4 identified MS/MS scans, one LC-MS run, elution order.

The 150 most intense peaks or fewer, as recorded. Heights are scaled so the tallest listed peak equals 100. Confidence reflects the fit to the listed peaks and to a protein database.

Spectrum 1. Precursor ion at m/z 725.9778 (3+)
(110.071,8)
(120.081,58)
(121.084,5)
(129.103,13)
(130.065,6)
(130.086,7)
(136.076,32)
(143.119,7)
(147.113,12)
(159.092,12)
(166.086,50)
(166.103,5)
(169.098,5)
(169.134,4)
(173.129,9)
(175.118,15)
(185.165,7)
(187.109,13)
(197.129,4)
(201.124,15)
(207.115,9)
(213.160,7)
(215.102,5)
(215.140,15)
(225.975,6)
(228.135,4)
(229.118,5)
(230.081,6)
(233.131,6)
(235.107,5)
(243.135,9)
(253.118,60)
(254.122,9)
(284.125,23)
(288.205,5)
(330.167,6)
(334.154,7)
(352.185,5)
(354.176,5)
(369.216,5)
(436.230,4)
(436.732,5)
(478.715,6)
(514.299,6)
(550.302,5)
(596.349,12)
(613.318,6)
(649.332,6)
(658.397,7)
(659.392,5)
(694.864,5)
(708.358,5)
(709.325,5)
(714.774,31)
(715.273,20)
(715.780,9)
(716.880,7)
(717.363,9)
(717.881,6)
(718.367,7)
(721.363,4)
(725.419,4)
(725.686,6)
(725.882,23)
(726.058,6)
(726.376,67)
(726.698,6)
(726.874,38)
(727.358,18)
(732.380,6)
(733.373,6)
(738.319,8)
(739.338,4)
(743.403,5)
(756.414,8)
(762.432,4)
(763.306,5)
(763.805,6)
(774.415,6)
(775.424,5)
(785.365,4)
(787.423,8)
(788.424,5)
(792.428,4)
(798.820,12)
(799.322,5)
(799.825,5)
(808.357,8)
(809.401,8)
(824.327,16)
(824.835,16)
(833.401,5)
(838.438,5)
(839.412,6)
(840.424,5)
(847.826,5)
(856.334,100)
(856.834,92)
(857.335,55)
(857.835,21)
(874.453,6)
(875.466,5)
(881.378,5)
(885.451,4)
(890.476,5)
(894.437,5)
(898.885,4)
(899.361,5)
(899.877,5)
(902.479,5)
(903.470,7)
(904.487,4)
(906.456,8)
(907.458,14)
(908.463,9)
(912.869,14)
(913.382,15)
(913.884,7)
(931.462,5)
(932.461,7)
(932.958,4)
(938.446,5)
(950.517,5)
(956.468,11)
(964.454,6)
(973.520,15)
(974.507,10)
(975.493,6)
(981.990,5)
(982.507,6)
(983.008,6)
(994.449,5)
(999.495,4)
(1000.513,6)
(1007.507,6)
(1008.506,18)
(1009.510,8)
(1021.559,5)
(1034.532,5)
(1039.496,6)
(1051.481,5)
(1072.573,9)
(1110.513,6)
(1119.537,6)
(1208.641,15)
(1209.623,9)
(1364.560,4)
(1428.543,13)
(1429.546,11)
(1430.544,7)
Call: FWAHEHWGM(ox)DDPADIVSF
How sure: 98%
Theoretical neutral mass: 2174.9156 Da; Backbone bonds with an ion: 9 of 17; Stretches of unproven order: F1-W2, A3-H6, W7-D11
Fragment assignments:
110.071: imm. H
120.081: imm. F
121.084: imm. F 13C
159.092: imm. W
166.086: y1+
235.107: y2-H2O+
253.118: y2+
254.122: y2+ 13C
284.125: internal DPA
334.154: b2+
352.185: y3+
714.774: b11++
715.273: b11++ 13C
715.780: b11++ 13C2
763.306: b12++
763.805: b12++ 13C
798.820: b13++
799.322: b13++ 13C
799.825: b13++ 13C2
808.357: b6+
856.334: b14++
856.834: b14++ 13C
857.335: b14++ 13C2
857.835: b14++ 13C3
912.869: b15++
1428.543: b11+
1429.546: b11+ 13C
1430.544: b11+ 13C2

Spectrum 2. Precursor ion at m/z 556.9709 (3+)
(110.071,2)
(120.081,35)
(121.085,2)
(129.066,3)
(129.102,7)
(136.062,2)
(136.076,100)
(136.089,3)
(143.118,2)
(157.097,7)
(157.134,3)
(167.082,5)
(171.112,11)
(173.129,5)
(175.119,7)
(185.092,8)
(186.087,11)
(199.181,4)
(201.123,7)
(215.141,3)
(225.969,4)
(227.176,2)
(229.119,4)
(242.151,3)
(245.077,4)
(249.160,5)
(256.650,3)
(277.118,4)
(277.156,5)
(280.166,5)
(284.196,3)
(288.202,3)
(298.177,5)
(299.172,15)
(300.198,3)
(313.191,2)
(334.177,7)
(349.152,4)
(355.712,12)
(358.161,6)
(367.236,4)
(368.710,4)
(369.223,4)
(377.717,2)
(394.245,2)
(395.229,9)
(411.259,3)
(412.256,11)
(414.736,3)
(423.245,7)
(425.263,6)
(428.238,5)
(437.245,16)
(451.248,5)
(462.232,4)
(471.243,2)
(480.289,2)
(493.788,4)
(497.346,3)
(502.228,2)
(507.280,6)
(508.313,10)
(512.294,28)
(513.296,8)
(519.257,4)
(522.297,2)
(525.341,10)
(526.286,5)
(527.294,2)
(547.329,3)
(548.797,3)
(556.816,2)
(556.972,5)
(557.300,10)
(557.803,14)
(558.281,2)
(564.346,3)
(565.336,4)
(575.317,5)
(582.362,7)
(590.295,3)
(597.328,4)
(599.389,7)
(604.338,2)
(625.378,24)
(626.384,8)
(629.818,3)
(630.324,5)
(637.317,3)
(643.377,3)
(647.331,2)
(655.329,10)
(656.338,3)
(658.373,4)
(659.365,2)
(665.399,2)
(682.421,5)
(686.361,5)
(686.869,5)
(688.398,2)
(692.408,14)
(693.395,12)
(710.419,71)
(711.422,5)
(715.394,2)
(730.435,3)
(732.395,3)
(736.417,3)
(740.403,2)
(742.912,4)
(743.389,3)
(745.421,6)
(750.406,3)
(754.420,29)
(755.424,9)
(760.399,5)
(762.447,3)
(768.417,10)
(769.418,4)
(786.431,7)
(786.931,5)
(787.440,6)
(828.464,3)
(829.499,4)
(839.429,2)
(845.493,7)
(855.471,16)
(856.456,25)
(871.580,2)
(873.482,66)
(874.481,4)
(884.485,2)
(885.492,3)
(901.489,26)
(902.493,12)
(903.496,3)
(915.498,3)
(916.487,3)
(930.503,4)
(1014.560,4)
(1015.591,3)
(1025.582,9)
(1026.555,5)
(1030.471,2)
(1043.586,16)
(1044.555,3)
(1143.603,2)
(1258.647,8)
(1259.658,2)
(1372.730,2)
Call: PSLLDELFEISHIR
How sure: 99%
Theoretical neutral mass: 1667.8883 Da; Backbone bonds with an ion: 13 of 13; Stretches of unproven order: none
Fragment assignments:
110.071: imm. H
120.081: imm. F
121.085: imm. F 13C
157.097: a2+
167.082: b2-H2O+
175.119: y1+
185.092: b2+
256.650: y4++
280.166: b3-H2O+
288.202: y2+
298.177: b3+
313.191: y5++
358.161: internal LDE
368.710: y6-H2O++
377.717: y6++
411.259: b4+
425.263: y3+
451.248: y7++
471.243: internal LLDE
512.294: y4+
513.296: y4+ 13C
526.286: b5+
527.294: b5+ 13C
556.972: precursor+++
625.378: y5+
626.384: y5+ 13C
629.818: y10++
630.324: y10++ 13C
637.317: b6-H2O+
655.329: b6+
656.338: b6+ 13C
686.361: y11++
686.869: y11++ 13C
736.417: y6-H2O+
742.912: y12++
750.406: b7-H2O+
754.420: y6+
755.424: y6+ 13C
768.417: b7+
769.418: b7+ 13C
786.431: y13++
786.931: y13++ 13C
901.489: y7+
902.493: y7+ 13C
903.496: y7+ 13C2
1143.603: y9+
1258.647: y10+
1259.658: y10+ 13C

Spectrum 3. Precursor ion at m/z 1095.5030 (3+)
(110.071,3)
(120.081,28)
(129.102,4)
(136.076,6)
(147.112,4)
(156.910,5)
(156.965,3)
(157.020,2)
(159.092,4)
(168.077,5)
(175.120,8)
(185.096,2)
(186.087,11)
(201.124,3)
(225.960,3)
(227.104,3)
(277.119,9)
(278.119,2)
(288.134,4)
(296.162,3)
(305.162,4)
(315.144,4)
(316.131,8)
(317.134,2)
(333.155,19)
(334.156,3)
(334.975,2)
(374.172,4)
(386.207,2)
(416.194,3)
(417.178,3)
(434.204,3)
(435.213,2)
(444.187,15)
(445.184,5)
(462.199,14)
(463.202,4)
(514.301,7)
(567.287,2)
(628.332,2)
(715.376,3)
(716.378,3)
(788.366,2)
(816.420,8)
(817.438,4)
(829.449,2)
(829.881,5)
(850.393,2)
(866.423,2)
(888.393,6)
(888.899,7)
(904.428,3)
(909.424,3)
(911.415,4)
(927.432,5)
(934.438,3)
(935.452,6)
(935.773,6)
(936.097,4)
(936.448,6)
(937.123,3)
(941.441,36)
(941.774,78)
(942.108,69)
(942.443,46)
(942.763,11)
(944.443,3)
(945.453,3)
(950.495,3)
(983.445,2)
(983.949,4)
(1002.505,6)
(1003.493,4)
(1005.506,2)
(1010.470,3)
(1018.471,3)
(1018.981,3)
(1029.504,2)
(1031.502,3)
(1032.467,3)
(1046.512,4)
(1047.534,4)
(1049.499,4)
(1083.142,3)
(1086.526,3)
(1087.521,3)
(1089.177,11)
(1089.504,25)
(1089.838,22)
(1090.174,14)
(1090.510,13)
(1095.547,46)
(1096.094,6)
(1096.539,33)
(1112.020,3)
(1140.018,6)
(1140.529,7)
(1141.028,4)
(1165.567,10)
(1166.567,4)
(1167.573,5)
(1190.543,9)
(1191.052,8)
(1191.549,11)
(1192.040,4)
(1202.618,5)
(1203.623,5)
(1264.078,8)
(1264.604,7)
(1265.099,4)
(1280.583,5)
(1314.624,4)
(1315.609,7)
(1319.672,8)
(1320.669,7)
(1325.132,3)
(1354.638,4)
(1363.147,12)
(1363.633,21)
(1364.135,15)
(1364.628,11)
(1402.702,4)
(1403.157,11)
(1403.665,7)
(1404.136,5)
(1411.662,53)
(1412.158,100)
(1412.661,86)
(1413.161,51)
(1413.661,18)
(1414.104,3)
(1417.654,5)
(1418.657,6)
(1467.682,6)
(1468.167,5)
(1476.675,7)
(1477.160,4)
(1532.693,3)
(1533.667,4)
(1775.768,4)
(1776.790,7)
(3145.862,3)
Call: QGFEPPTFTGWFLGWDHDYWTSNPLER as its M+1 isotope
How sure: 99%
Theoretical neutral mass: 3282.4835 Da; Backbone bonds with an ion: 20 of 26; Stretches of unproven order: Q1-G2, G10-W11, F12-L13, G14-W15, P24-E26
Fragment assignments:
110.071: imm. H
120.081: imm. F
136.076: imm. Y
159.092: imm. W
168.077: b2-H2O+
175.120: y1+
186.087: b2+
227.104: internal EP
277.119: internal FE
278.119: internal FE 13C
288.134: internal WT
296.162: internal PPT
305.162: a3+
315.144: b3-H2O+
316.131: b3-NH3+
317.134: b3-NH3+ 13C
333.155: b3+
334.156: internal WF
374.172: internal FEP
434.204: a4+
444.187: b4-H2O+
462.199: b4+
463.202: b4+ 13C
514.301: y4+
628.332: y5+
715.376: y6+
716.378: y6+ 13C
816.420: y7+
888.393: y14++
888.899: y14++ 13C
904.428: b8+
1002.505: y8+
1018.471: y16++
1018.981: y16++ 13C
1089.177: precursor-H2O+++
1089.504: precursor-NH3+++
1089.838: precursor-NH3+++ 13C
1090.174: precursor-NH3+++ 13C2
1090.510: precursor-NH3+++ 13C3
1140.018: y18++
1140.529: y18++ 13C
1141.028: y18++ 13C2
1165.567: y9+
1166.567: y9+ 13C
1167.573: y9+ 13C2
1190.543: y19++
1191.052: y19++ 13C
1191.549: y19++ 13C2
1264.078: y20++
1280.583: y10+
1314.624: y21++
1354.638: y22-NH3++
1363.147: y22++
1403.157: y23-NH3++
1403.665: y23-NH3++ 13C
1411.662: y23++
1412.158: y23++ 13C
1412.661: y23++ 13C2
1413.161: y23++ 13C3
1417.654: y11+
1418.657: y11+ 13C
1467.682: y24-NH3++
1532.693: y12+
1775.768: y14+

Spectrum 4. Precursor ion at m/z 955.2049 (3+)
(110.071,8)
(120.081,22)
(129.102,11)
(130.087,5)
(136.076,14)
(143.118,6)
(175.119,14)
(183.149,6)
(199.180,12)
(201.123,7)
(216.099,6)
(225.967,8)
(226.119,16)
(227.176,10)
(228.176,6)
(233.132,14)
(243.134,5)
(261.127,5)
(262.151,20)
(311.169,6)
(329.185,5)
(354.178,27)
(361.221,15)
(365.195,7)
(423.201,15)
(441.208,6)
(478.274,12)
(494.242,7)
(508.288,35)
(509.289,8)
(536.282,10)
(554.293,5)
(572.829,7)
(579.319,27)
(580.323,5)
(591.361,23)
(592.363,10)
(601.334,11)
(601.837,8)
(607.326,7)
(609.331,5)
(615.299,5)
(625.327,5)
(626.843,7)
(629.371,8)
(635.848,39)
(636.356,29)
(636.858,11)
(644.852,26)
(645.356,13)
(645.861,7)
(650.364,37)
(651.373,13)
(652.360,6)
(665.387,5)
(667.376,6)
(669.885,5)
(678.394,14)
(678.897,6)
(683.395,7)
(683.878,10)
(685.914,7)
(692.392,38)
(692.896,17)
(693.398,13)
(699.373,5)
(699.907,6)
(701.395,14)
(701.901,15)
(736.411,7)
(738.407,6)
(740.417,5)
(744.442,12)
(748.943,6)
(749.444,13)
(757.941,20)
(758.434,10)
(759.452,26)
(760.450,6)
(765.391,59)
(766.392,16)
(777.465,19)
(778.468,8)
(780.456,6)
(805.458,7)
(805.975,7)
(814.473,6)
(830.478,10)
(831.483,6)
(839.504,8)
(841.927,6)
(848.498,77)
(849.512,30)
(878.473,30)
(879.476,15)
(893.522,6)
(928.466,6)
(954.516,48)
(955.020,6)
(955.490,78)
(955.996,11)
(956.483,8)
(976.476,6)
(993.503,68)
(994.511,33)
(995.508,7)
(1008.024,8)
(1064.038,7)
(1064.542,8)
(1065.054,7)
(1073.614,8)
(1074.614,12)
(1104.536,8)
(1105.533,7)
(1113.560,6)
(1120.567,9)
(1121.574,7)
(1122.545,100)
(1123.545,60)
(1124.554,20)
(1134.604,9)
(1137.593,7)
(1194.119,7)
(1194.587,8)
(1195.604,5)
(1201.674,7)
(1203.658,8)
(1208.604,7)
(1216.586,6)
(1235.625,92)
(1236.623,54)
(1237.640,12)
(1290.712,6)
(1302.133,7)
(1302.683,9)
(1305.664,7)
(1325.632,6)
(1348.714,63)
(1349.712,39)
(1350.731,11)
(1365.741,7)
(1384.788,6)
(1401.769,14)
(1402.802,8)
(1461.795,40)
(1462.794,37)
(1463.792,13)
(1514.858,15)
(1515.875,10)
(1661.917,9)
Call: LNHLLSVAPQQSIILLEDIDAAFVSR as its M+1 isotope
How sure: 90%
Theoretical neutral mass: 2861.5651 Da; Backbone bonds with an ion: 22 of 25; Stretches of unproven order: L1-H3, P9-Q10
Fragment assignments:
110.071: imm. H
120.081: imm. F
175.119: y1+
199.180: internal LL-CO
201.123: internal LS
216.099: internal QS
226.119: internal PQ
227.176: internal LL
243.134: internal LE
262.151: y2+
354.178: internal PQQ
361.221: y3+
365.195: b3+
441.208: internal PQQS
478.274: b4+
508.288: y4+
509.289: y4+ 13C
554.293: internal PQQSI
579.319: y5+
580.323: y5+ 13C
591.361: b5+
592.363: b5+ 13C
601.334: b11++
601.837: b11++ 13C
635.848: b12-H2O++
644.852: b12++
645.356: b12++ 13C
645.861: b12++ 13C2
650.364: y6+
651.373: y6+ 13C
667.376: internal PQQSII
678.394: b6+
692.392: b13-H2O++
692.896: b13-H2O++ 13C
693.398: b13-H2O++ 13C2
701.395: b13++
701.901: b13++ 13C
748.943: b14-H2O++
749.444: b14-H2O++ 13C
757.941: b14++
759.452: b7-H2O+
760.450: b7-H2O+ 13C
765.391: y7+
766.392: y7+ 13C
777.465: b7+
778.468: b7+ 13C
805.975: b15-NH3++
814.473: b15++
830.478: b8-H2O+
831.483: b8-H2O+ 13C
848.498: b8+
878.473: y8+
879.476: y8+ 13C
976.476: y9-NH3+
993.503: y9+
994.511: y9+ 13C
995.508: y9+ 13C2
1008.024: y18++
1073.614: b10+
1074.614: b10+ 13C
1104.536: y10-H2O+
1105.533: y10-H2O+ 13C
1122.545: y10+
1123.545: y10+ 13C
1124.554: y10+ 13C2
1201.674: b11+
1235.625: y11+
1236.623: y11+ 13C
1348.714: y12+
1349.712: y12+ 13C
1401.769: b13+
1461.795: y13+
1462.794: y13+ 13C
1463.792: y13+ 13C2
1514.858: b14+
1661.917: y15+

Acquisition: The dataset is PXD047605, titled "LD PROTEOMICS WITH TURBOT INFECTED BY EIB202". The sample material stems from Scophthalmus maximus. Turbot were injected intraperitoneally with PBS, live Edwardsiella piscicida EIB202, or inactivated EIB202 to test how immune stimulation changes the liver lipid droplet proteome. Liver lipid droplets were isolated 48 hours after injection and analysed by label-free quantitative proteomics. The digestion used trypsin. These are HCD spectra acquired on Q Exactive HF.